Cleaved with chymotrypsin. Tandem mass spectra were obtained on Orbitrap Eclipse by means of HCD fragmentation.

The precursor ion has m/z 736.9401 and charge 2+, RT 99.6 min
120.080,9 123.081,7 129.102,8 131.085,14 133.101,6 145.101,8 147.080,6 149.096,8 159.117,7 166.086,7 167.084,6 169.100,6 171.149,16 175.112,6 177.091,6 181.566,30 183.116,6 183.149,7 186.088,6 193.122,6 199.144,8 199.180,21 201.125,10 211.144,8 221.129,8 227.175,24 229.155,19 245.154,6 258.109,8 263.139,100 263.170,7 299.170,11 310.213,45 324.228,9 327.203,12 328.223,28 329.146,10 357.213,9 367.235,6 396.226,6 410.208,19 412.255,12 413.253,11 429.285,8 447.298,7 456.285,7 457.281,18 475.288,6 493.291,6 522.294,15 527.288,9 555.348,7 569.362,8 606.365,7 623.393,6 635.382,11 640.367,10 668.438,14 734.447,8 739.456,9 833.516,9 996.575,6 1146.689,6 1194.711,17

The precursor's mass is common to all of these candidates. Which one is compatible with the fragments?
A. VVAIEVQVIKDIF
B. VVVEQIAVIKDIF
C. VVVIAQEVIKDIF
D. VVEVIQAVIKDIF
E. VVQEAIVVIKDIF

Choice E (VVQEAIVVIKDIF).

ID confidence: 99%
Identified fragments: b11 at 1194.711, a2 at 171.149, y4 at 522.294, b3 at 327.203, y5 at 635.382, b6 at 640.367, b5 at 527.288, Imm-F at 120.080, y7 at 833.516, y6 at 734.447, b2 at 199.144, y1 at 166.086, y10 at 1146.689